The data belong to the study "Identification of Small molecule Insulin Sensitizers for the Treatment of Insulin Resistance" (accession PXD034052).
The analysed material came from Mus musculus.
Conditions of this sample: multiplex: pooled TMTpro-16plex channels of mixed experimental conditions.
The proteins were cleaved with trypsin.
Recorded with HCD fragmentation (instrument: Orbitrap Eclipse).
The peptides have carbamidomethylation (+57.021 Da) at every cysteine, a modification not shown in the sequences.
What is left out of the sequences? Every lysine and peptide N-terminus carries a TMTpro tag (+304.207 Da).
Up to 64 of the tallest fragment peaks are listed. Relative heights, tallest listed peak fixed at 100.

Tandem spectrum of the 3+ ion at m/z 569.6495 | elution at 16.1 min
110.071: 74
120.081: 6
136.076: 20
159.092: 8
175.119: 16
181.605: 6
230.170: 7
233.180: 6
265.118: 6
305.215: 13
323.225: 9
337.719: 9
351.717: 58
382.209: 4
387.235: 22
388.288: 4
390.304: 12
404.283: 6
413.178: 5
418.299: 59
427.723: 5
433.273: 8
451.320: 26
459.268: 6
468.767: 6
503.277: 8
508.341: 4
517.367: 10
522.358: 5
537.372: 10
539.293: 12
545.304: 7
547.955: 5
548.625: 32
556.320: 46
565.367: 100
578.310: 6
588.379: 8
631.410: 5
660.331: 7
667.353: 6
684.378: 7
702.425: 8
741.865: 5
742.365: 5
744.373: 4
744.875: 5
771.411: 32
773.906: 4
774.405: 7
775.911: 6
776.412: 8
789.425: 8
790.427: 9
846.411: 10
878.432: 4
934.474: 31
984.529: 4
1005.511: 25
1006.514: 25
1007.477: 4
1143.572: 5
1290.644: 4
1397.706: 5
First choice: LFHAYSQPGVQR (very strong)
Chemical formula: C72[13C]7H120N20[15N]2O20 | Calculated monoisotopic mass: 1705.9225 Da | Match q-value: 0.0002 | From protein: BAG family molecular chaperone regulator 3 (Bag3, Q9JLV1) | Protein positions: 112-123 | Taxon: Mus musculus | Neutral mass: 1705.927 Da | Termini: one end was not made by the enzyme | Stretches of unproven order: G9-Q11
Assignments: imm H (110.071), imm F (120.081), imm Y (136.076), y1 (175.119), tag ion (305.215), b3^2 (351.717), int(QPGV) (382.209), b4^2 (387.235), a1 (390.304), b1 (418.299), y4 (459.268), b5^2 (468.767), b6-H2O^2 (503.277), a2 (537.372), y5-NH3 (539.293), y5 (556.320), b2 (565.367), y6-NH3 (667.353), y6 (684.378), b3 (702.425), y7 (771.411), y8 (934.474), y9 (1005.511), y9+i (1006.514)